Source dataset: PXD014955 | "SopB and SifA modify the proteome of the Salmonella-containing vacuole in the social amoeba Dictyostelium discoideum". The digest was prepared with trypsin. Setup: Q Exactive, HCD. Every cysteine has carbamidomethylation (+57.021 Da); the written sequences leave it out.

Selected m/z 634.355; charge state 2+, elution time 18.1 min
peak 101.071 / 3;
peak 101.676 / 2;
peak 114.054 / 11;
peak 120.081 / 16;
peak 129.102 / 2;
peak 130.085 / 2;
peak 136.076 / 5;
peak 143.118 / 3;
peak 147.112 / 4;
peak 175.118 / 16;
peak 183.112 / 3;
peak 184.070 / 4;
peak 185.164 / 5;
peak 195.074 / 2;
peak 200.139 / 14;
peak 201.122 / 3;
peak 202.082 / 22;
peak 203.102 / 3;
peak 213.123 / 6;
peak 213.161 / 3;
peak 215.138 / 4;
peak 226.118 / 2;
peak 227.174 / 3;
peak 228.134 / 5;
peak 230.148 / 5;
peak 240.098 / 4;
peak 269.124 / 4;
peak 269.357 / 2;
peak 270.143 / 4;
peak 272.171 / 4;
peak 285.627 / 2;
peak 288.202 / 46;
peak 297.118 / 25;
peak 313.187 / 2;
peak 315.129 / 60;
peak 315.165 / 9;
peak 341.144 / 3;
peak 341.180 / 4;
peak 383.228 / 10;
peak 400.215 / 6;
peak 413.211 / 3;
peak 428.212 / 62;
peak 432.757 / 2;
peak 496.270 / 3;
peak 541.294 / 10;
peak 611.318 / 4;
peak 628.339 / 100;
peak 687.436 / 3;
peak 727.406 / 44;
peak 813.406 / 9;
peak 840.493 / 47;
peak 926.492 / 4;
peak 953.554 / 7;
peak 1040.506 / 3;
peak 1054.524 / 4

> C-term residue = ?
R = arginine.

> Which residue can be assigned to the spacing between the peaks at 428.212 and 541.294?
A difference of 113.082 is observed; it matches leucine or isoleucine (L/I), residue mass 113.084.

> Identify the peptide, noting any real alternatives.
[Acetyl]-ASNLLVPQDIR [99%]

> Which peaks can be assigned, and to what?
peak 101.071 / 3 [immonium Q];
peak 101.676 / 2 [none];
peak 114.054 / 11 [b1];
peak 120.081 / 16 [none];
peak 129.102 / 2 [none];
peak 130.085 / 2 [none];
peak 136.076 / 5 [none];
peak 143.118 / 3 [none];
peak 147.112 / 4 [none];
peak 175.118 / 16 [y1];
peak 183.112 / 3 [none];
peak 184.070 / 4 [internal-SN-H2O];
peak 185.164 / 5 [internal-LV-CO];
peak 195.074 / 2 [none];
peak 200.139 / 14 [internal-NL-CO];
peak 201.122 / 3 [none];
peak 202.082 / 22 [internal-SN];
peak 203.102 / 3 [none];
peak 213.123 / 6 [none];
peak 213.161 / 3 [internal-LV];
peak 215.138 / 4 [none];
peak 226.118 / 2 [internal-PQ];
peak 227.174 / 3 [internal-LL];
peak 228.134 / 5 [internal-NL];
peak 230.148 / 5 [none];
peak 240.098 / 4 [none];
peak 269.124 / 4 [none];
peak 269.357 / 2 [none];
peak 270.143 / 4 [none];
peak 272.171 / 4 [none];
peak 285.627 / 2 [none];
peak 288.202 / 46 [y2];
peak 297.118 / 25 [b3-H2O];
peak 313.187 / 2 [none];
peak 315.129 / 60 [b3];
peak 315.165 / 9 [internal-SNL];
peak 341.144 / 3 [internal-PQD];
peak 341.180 / 4 [none];
peak 383.228 / 10 [none];
peak 400.215 / 6 [a4];
peak 413.211 / 3 [none];
peak 428.212 / 62 [b4];
peak 432.757 / 2 [none];
peak 496.270 / 3 [none];
peak 541.294 / 10 [b5];
peak 611.318 / 4 [y5-NH3];
peak 628.339 / 100 [y5];
peak 687.436 / 3 [none];
peak 727.406 / 44 [y6];
peak 813.406 / 9 [none];
peak 840.493 / 47 [y7];
peak 926.492 / 4 [none];
peak 953.554 / 7 [none];
peak 1040.506 / 3 [none];
peak 1054.524 / 4 [none]

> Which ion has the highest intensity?
m/z 628.339 is y5: the last 5 residues (PQDIR), charge 1+.

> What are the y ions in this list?
y1, y2, y5, y6 and y7.